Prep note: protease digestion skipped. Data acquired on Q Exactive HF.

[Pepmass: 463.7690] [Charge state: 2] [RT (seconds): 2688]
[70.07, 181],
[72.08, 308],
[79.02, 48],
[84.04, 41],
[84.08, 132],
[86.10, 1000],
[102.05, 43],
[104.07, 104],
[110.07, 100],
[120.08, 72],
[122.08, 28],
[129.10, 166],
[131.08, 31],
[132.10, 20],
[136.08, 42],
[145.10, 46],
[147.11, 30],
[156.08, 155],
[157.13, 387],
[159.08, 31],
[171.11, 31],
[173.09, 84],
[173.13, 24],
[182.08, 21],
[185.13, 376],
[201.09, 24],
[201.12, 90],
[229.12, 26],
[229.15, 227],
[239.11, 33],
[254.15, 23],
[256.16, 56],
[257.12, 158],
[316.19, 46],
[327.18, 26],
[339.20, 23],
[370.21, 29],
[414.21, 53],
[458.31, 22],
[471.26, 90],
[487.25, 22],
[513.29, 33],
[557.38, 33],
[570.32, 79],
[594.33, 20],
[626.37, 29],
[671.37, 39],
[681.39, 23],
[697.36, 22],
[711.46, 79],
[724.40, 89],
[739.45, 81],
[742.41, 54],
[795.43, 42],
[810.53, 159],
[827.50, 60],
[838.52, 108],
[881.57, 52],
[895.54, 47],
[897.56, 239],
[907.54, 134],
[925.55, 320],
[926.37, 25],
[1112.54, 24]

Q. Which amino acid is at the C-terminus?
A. H = histidine.

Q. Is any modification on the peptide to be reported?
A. No, nothing to report.

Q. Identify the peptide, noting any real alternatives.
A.
1) LAATVTITH - 99%

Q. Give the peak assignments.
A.
72.08: V immonium
86.10: L/I immonium
110.07: H immonium
145.10: internal AT-CO
156.08: y1
157.13: a2
173.09: internal AT
173.13: internal TV-CO
185.13: b2
201.12: internal TV
239.11: y2-H2O
256.16: b3
257.12: y2
316.19: internal TIT
327.18: y6-H2O(2+)
339.20: b4-H2O
370.21: y3
471.26: y4
570.32: y5
671.37: y6
724.40: y7-H2O
742.41: y7
795.43: y8-H2O

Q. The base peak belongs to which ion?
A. The peak at m/z 86.10 comes from L/I immonium, that is, the immonium ion of leucine or isoleucine.

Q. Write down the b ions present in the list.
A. b2 and b3.